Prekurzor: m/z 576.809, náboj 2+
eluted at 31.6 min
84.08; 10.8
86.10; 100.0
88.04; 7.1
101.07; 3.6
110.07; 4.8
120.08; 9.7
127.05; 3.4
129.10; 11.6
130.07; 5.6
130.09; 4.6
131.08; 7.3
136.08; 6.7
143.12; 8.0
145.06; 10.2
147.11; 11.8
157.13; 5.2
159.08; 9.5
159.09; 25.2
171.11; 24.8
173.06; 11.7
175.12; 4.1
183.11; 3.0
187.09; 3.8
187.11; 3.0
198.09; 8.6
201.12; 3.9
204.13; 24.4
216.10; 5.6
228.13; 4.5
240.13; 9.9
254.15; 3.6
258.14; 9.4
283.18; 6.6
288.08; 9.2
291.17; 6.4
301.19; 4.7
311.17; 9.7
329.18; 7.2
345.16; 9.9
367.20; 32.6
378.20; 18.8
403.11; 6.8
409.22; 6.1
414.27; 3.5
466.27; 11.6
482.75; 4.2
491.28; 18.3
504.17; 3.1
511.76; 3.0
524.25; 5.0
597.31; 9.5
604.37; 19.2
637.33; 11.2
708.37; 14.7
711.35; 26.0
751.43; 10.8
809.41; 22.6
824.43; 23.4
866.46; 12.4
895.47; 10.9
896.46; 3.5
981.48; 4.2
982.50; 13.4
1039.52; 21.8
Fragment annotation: 147.11 = y1 +K | 204.13 = y2 +G | 367.20 = y3 +Y | 466.27 = y4 +V | 597.31 = y5 +M | 711.35 = y6 +N | 824.43 = y7 +L | 895.47 = y8 +A | 982.50 = y9 +S | 1039.52 = y10 +G | 171.11 = b2 +LG | 258.14 = b3 +S | 329.18 = b4 +A | 129.10 = y1-H2O | 130.09 = y1-NH3 | 187.11 = y2-NH3 | 482.75 = y9-H2O 2+ | 240.13 = b3-H2O | 311.17 = b4-H2O | 143.12 = a2 | 301.19 = a4 | 127.05 = int. GS-H2O | 131.08 = int. SA-CO | 145.06 = int. GS | 159.08 = int. SA | 198.09 = int. GSA-H2O | 216.10 = int. GSA | 228.13 = int. LN | 345.16 = int. NMV | 84.08 = imm. K-NH3 | 86.10 = imm. L/I | 136.08 = imm. Y
Sequence: LGSALNMVYGK
Certainty: high
Next best: none
Theoretical neutral mass: 1151.6009 Da | Intensity explained: 62% | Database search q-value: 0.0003 | Precursor neutral mass: 1151.603 Da | Residues the ladder does not order: none

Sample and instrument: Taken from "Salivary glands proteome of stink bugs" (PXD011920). Salivary glands of four mature females per species dissected, sonicated in extraction buffer, centrifuged; reduced, alkylated, 2D Clean-Up Kit, in-solution trypsin digestion; nanoLC-ESI Q Exactive Plus, positive mode. Recorded for this sample: material: salivary glands (mature females); extract: soluble protein, trypsin digest. The peptides come from proteins digested with trypsin. The experiment used Q Exactive Plus as its mass spectrometer.